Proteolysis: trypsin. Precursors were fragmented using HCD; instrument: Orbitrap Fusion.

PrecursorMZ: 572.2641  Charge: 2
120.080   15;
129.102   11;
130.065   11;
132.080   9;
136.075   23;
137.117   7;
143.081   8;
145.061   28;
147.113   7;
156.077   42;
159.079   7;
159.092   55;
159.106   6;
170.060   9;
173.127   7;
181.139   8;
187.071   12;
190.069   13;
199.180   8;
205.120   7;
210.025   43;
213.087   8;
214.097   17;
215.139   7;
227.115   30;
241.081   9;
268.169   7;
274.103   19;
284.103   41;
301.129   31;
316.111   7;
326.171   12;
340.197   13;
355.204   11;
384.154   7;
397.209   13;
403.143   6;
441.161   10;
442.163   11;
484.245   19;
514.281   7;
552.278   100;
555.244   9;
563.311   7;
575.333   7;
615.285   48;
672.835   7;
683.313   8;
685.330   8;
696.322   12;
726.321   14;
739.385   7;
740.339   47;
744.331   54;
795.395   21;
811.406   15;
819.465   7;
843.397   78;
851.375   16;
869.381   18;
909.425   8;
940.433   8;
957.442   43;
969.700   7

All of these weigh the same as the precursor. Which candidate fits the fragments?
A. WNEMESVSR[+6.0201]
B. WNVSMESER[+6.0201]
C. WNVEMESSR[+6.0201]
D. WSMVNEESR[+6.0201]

C, that is, WNVEMESSR[+6.0201]. Match counts for b and y ions: 5 for A, 6 for B, 9 for C and 4 for D.

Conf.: almost certain, 99%
Identified fragments: 181.139 is y1; 268.169 is y2; 355.204 is y3; 484.245 is y4; 615.285 is y5; 744.331 is y6; 843.397 is y7; 957.442 is y8; 301.129 is b2; 726.321 is y6-H2O; 284.103 is b2-NH3; 159.092 is imm W